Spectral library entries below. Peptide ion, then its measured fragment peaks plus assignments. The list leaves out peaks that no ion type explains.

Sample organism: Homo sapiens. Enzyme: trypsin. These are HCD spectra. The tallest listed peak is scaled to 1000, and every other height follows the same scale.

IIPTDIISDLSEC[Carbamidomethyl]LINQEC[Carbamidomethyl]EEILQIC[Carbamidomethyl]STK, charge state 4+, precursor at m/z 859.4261
242.150 | 221 int LQ
243.109 | 186 int NQ
248.160 | 131 y2
274.121 | 159 int C[Carbamidomethyl]L
290.080 | 183 int EC[Carbamidomethyl]
314.134 | 290 int PTD
335.193 | 340 y3
372.151 | 198 int NQE
419.122 | 243 int EC[Carbamidomethyl]E
427.220 | 450 int IPTD
495.223 | 819 y4
540.305 | 513 b5
608.308 | 650 y5
653.389 | 258 b6
719.338 | 199 y6-NH3
736.367 | 837 y6
849.452 | 1000 y7
962.535 | 299 y8
1091.579 | 213 y9
1220.608 | 136 y10
1380.642 | 280 y11
1509.678 | 148 y12
Conf.: 99%

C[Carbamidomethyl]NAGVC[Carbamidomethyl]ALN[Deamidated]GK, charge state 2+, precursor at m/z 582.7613
84.081 | 561 K-NH3 immonium
86.097 | 445 L/I immonium
129.102 | 766 y1-H2O
130.087 | 406 y1-NH3
133.043 | 785 a1
147.113 | 558 y1
204.134 | 679 y2
258.054 | 303 b2-NH3
275.081 | 690 b2
301.151 | 133 y3-H2O
319.161 | 1000 y3
329.091 | 161 b3-NH3
346.119 | 316 b3
386.113 | 269 b4-NH3
388.164 | 126 int AGVC[Carbamidomethyl]
432.246 | 312 y4
460.187 | 151 int C[Carbamidomethyl]ALN[Deamidated]
503.283 | 191 y5
663.316 | 412 y6
819.401 | 305 y8
890.437 | 237 y9
Conf.: 99%

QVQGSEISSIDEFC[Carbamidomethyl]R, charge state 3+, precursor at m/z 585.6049
101.071 | 102 a1
102.055 | 240 E immonium
120.081 | 984 F immonium
158.093 | 91 y1-NH3
173.129 | 306 int IS-CO
175.119 | 405 y1
183.113 | 338 int IS-H2O
199.071 | 169 int SE-H2O
201.123 | 216 int IS
210.125 | 73 b2-H2O
215.139 | 74 int EI-CO
217.082 | 99 int SE
243.134 | 83 int EI
245.076 | 74 int DE
318.123 | 195 y2-NH3
335.148 | 75 y2
339.167 | 174 b3-NH3
396.187 | 85 b4-NH3
482.219 | 456 y3
593.254 | 136 y4-H2O
611.266 | 748 y4
629.288 | 189 b6
726.288 | 1000 y5
839.371 | 174 y6
926.409 | 91 y7
1013.429 | 206 y8
Conf.: 99%